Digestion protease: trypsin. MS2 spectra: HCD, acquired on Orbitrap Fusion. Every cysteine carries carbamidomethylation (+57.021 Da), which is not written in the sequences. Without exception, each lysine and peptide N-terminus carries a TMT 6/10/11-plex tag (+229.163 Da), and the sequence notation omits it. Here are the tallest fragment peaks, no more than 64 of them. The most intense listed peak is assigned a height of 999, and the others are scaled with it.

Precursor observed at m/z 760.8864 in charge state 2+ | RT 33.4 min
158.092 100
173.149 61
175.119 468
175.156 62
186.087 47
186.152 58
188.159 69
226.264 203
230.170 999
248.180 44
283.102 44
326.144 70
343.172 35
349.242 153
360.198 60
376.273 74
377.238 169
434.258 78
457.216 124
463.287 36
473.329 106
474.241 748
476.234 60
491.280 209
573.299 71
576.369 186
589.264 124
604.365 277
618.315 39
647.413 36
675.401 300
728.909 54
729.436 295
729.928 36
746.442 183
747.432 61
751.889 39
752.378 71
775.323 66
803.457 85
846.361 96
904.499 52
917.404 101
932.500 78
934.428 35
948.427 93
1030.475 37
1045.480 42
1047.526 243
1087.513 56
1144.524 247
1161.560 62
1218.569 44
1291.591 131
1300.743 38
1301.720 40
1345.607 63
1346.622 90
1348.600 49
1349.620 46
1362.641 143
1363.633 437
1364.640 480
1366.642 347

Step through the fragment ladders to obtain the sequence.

The precursor ion (m/z 760.8864, charge 2+) has a neutral mass of 1519.758 Da.

y ions, from the C-terminus, starting at water plus a proton (19.018):
y1 175.119: +156.101 = R
y3 360.198: +185.079 = tentatively A + N, or G + Q, order unknown
y4 474.241: +114.043 = N
y5 589.264: +115.023 = D
y7 775.323: +186.059 = tentatively A + D, or E + G, order unknown
y8 846.361: +71.038 = A
y9 917.404: +71.043 = A
y10 1030.475: +113.071 = L/I
y11 1087.513: +57.038 = G
y12 1144.524: +57.011 = G
Gap between the last y ion and the whole peptide (MH+): 376.24 = F with the terminal +229.16

b ions, from the N-terminus, starting at a proton (1.007):
b1 377.238: +376.231 = F with the terminal +229.16
b2 434.258: +57.020 = G
b3 491.280: +57.022 = G
b4 604.365: +113.085 = L/I
b5 675.401: +71.036 = A
b6 746.442: +71.041 = A
b7 803.457: +57.015 = G
b8 932.500: +129.043 = E
b9 1047.526: +115.026 = D
b10 1161.560: +114.034 = N
From the final b ion to the whole peptide (MH+ minus water): 341.19 = an unassigned stretch

Together the steps give FGGLAAGEDN[185.079 Da]R, with each open stretch written as its mass. Each L may be isoleucine.

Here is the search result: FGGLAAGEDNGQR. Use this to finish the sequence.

- GQ: calculated 185.080, observed 185.079
Total: 1519.758 Da calculated, 1519.758 Da from the precursor.

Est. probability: 99%
Fragment matches:
158.092 → y1-NH3
175.119 → y1
186.087 → internal GQ
230.170 → cleaved tag
343.172 → y3-NH3
349.242 → a1
360.198 → y3
377.238 → b1
434.258 → b2
457.216 → y4-NH3
463.287 → a3
474.241 → y4
491.280 → b3
576.369 → a4
589.264 → y5
604.365 → b4
675.401 → b5
746.442 → b6
751.889 → parent-H2O^2+
752.378 → parent-NH3^2+
775.323 → y7
803.457 → b7
846.361 → y8
917.404 → y9
932.500 → b8
1030.475 → y10
1047.526 → b9
1087.513 → y11
1144.524 → y12
1161.560 → b10